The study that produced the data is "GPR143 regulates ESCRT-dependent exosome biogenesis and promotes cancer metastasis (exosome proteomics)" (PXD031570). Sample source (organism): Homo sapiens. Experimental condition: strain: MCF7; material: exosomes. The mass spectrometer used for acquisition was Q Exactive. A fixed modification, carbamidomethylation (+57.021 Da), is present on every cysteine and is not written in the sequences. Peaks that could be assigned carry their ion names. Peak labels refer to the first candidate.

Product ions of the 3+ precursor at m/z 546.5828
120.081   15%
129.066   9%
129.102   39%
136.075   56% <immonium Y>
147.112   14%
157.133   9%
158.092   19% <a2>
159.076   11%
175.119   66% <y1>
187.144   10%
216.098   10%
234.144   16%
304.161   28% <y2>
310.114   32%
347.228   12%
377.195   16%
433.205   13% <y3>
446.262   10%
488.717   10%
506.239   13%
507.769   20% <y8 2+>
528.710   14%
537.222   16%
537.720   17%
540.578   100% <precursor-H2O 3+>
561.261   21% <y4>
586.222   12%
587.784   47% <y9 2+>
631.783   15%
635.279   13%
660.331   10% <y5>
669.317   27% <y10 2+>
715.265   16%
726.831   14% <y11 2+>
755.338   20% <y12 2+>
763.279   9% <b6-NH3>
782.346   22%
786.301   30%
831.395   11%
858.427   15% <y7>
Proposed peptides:
1. QGDYCRPTVQEER	secure
Chemical formula: C66H104N22O25S
Share of listed intensity explained: 54%
Protein: DNA mismatch repair protein Msh3 (MSH3, P20585)
Location: 843-855